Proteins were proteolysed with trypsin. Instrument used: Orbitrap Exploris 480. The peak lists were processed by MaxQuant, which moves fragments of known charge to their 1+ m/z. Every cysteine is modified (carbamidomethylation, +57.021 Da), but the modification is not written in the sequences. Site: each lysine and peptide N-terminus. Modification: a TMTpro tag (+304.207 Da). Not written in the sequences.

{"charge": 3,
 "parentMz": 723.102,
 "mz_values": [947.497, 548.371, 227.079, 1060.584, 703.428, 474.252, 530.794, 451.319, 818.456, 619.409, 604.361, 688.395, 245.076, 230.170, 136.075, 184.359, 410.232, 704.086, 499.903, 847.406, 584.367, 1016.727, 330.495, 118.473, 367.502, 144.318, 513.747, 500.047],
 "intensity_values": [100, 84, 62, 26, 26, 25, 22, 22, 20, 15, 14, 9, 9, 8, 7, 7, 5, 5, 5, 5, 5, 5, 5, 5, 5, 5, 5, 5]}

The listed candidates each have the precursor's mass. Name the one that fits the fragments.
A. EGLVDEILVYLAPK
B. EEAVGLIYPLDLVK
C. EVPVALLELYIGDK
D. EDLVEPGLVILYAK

Candidate A, EGLVDEILVYLAPK. For the b and y ions, the match counts are 8 for A, 1 for B, 1 for C and 1 for D.

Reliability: 0.99
What each peak is:
b6 947.497
y2 548.371
b7 1060.584
b4 703.428
y1 451.319
b5 818.456
y3 619.409
b3 604.361
DE internal 245.076
imm Y 136.075